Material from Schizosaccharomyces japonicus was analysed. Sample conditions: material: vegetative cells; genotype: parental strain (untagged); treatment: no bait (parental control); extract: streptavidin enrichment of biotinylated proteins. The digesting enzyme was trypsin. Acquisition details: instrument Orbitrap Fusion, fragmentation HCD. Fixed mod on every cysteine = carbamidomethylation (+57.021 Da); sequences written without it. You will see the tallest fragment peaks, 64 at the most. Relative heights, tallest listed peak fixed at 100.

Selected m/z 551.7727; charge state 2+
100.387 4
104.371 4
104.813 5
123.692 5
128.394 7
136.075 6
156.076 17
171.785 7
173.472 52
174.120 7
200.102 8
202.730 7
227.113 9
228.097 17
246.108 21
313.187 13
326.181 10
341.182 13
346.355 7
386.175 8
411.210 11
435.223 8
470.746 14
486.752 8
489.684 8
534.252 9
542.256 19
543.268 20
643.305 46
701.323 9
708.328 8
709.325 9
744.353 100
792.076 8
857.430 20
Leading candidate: SGTLTTSEVAH (99%)
Modifications: none
Formula: C45H75N13O19
Error: +0.6 ppm
Matched intensity: 55%
Bonds covered: 7 of 10
Protein: Elongation factor 2 (eft2b, B6JXX7)
Protein positions: 466-476
Protein's organism: Schizosaccharomyces japonicus
Annotation:
y1	156.076
y2	227.113
y3	326.181
y5	542.256
y6	643.305
y7	744.353
y8	857.430
b3	246.108
y9-H2O++	470.746
b3-H2O	228.097
b4-H2O	341.182